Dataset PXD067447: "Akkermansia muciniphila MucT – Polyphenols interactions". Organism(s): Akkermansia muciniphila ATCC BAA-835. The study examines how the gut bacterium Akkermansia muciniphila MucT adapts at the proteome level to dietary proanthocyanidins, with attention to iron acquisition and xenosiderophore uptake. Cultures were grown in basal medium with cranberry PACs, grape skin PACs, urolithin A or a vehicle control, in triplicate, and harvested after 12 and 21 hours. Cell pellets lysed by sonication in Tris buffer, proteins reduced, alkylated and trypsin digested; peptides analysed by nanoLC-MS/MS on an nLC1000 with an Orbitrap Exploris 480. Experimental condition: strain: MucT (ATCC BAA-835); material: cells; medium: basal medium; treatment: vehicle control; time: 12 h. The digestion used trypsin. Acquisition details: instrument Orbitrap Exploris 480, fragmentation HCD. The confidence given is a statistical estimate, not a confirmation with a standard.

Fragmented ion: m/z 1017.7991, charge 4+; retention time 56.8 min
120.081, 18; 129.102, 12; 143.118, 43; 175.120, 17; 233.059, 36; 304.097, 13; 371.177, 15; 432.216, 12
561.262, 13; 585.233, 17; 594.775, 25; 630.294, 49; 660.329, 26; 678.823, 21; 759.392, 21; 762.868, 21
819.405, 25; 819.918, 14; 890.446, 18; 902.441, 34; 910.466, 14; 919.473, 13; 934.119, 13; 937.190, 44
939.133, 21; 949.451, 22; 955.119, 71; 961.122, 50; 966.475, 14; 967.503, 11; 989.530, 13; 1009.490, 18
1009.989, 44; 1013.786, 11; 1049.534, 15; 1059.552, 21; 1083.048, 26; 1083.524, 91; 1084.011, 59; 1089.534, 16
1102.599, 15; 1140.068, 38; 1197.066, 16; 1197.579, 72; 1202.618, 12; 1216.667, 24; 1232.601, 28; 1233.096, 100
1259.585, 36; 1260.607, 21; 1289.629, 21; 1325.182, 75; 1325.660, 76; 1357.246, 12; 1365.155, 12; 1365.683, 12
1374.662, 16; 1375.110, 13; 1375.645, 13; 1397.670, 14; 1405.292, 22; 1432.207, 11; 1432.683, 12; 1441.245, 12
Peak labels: y9 at 989.530, y10 +I at 1102.599, y19++ at 1059.552, y26++ at 1405.292, y26+++ at 937.190, b11++ at 594.775, b12 +A at 1259.585, b12++ at 630.294, b13++ +P at 678.823, b15++ +PA at 762.868, b16++ +I at 819.405, b18++ +IS at 919.473, b20++ +IF at 1049.534, y1-H2O at 129.102, b18-H2O++ at 910.466, b19-NH3++ at 967.503, Imm-F at 120.081
Proposed sequence: SGNEHRLGAHEAPPAIISIFLGDLLDEIIEQIEKGGTK - strong
Mods: none | Molecular formula: C180H291N49O58 | Theoretical neutral mass: 4067.1328 Da | Error: +8.5 ppm | Intensity explained: 22% | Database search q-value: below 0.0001 | From protein: Glutamine synthetase catalytic region (Amuc_1258, B2URJ8) | Position in protein: 387-424 | Species: Akkermansia muciniphila